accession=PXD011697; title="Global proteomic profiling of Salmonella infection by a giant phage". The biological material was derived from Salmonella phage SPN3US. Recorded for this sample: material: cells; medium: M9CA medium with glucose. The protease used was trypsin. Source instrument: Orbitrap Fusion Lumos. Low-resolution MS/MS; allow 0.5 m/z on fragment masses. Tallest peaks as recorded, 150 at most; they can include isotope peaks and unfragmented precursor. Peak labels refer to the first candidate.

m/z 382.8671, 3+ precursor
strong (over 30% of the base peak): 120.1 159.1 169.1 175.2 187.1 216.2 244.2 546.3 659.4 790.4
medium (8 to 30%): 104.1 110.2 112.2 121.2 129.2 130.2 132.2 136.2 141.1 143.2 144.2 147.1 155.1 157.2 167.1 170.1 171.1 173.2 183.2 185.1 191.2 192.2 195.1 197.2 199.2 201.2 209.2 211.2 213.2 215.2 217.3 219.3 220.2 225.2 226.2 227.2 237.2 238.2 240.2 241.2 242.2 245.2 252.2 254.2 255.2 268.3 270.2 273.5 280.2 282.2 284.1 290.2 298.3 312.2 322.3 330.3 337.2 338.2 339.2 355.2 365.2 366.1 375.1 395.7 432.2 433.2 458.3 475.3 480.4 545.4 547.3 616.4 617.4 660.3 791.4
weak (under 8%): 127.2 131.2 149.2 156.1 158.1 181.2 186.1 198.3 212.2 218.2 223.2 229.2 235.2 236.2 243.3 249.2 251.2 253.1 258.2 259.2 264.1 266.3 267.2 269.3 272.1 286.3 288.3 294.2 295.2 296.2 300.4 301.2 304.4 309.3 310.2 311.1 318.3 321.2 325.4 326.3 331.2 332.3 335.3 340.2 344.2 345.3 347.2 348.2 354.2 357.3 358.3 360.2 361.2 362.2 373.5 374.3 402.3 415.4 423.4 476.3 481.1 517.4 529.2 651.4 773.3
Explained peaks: 546.3 y4, 659.4 y5, 790.4 y6, 159.1 Imm-W, 175.2 y1, 338.2 y2, 475.3 y3, 171.1 b2, 791.4 y6+i, 547.3 y4+i, 136.2 Imm-Y, 660.3 y5+i, 330.3 y5(2+), 157.2 y1-18, 395.7 y6(2+), 104.1 Imm-M, 476.3 y3+i
Candidate: LGWMLAHYR, probability 0.99
PTMs: none
Precursor mass error: -0.8 ppm
Share of listed intensity explained: 23%
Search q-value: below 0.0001